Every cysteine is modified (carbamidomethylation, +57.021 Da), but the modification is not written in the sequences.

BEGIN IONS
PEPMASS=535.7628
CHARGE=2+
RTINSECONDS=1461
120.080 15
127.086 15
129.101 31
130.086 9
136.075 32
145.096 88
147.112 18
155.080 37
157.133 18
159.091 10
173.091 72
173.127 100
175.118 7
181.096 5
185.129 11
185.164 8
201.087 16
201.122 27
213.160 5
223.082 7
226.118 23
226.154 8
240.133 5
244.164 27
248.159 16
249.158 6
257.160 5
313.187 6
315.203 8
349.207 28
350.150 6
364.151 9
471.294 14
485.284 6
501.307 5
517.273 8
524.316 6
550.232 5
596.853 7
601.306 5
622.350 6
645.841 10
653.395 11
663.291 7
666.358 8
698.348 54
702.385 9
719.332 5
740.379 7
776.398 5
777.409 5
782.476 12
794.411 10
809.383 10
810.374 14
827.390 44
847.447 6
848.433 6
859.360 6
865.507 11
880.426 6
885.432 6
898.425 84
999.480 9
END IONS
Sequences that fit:
1) ATAEYWTTK (confidence 0.99)
Modified residues: none
Chemical formula: C49H71N11O16
Error: +2.8 ppm
Share of listed intensity explained: 56%
Cleavages seen: 7 of 8
Species: Caenorhabditis elegans
Neutral mass: 1069.511 Da
Fragment matches: [(145.096, "a2"), (898.425, "y7"), (173.091, "b2"), (698.348, "y5"), (827.390, "y6"), (155.080, "b2-H2O"), (136.075, "imm(Y)"), (129.101, "y1-H2O"), (349.207, "y3"), (226.118, "b3-H2O"), (147.112, "y1"), (248.159, "y2"), (201.087, "internal-AE"), (159.091, "imm(W)"), (809.383, "y6-H2O"), (130.086, "y1-NH3"), (364.151, "internal-AEY"), (999.480, "y8"), (517.273, "y4-H2O"), (350.150, "internal-YW")]

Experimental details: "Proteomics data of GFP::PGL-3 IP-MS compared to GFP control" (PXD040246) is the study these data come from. The sample under study is from Caenorhabditis elegans. The sample: material: embryos; treatment: heat stress (26 °C); extract: GFP-Trap immunoprecipitation. Protease: trypsin. The instrument was Orbitrap Exploris 480, and the fragmentation method was HCD.